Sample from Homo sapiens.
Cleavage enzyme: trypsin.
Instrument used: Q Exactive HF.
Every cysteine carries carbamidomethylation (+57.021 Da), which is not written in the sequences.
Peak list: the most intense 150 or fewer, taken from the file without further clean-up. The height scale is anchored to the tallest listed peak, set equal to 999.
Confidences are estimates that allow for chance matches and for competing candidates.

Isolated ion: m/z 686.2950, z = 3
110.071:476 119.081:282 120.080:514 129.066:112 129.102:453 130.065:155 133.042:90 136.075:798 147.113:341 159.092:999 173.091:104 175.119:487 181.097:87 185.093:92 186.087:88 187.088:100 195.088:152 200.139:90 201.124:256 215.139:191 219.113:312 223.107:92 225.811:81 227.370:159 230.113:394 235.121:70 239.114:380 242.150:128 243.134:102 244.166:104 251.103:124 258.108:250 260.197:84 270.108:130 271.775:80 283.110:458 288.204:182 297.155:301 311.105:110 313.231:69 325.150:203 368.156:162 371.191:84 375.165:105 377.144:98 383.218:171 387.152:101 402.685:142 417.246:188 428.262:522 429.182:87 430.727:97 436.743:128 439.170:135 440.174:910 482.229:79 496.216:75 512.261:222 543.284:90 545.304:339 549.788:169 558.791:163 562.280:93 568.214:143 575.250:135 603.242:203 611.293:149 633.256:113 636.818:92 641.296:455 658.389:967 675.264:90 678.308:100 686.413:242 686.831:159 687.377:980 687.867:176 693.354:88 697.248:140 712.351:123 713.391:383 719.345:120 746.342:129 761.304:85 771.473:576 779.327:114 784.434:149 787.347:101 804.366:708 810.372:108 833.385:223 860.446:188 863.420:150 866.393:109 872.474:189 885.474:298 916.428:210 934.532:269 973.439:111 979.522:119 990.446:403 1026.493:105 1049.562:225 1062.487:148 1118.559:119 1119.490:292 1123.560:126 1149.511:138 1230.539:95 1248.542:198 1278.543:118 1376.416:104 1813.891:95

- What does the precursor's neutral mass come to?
  The m/z less the proton mass (1.00728), all multiplied by 3, is 2055.863 Da.

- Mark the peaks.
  [(175.119, "y1"), (383.218, "y3"), (512.261, "y4"), (641.296, "y5"), (804.366, "y6"), (402.685, "y6++"), (990.446, "y7"), (1119.490, "y8"), (311.105, "b2"), (439.170, "b3"), (568.214, "b4"), (697.248, "b5"), (787.347, "y6-NH3"), (1230.539, "y9-NH3"), (375.165, "b3-CH4SO"), (633.256, "b5-CH4SO"), (746.342, "b6-CH4SO"), (283.110, "a2"), (371.191, "internal EIQ"), (387.152, "internal QEE"), (110.071, "imm H"), (136.075, "imm Y"), (159.092, "imm W")]

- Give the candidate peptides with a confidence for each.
  - M[+15.9949]YQEEIQEWYEEHAR, 99%

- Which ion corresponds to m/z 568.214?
  Ion: b4. m/z: 568.214. Corresponds to the first 4 residues (MYQE), charge 1+.

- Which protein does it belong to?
  Two pore channel protein 1 (TPCN1, Q9ULQ1), residues 772 to 786.

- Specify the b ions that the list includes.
  b2, b3, b4 and b5.